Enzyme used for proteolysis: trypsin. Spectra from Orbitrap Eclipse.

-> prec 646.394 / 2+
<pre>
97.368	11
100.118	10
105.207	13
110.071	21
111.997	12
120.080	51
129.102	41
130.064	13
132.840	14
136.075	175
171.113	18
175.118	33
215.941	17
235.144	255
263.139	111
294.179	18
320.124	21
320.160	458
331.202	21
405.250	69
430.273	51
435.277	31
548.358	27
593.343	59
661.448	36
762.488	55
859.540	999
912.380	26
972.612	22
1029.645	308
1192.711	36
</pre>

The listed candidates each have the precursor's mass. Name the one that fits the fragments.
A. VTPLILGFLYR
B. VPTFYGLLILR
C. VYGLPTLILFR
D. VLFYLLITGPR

Candidate C. Matching the b and y ions to the spectrum gives 2 for A, 2 for B, 12 for C and 2 for D.

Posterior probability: 99%
Peak identities: {"859.540": "y7", "320.160": "b3", "1029.645": "y9", "235.144": "a2", "136.075": "Imm-Y", "263.139": "b2", "762.488": "y6", "120.080": "Imm-F", "430.273": "y7^2", "661.448": "y5", "1192.711": "y10", "175.118": "y1", "435.277": "y3", "548.358": "y4", "972.612": "y8", "171.113": "internal GL"}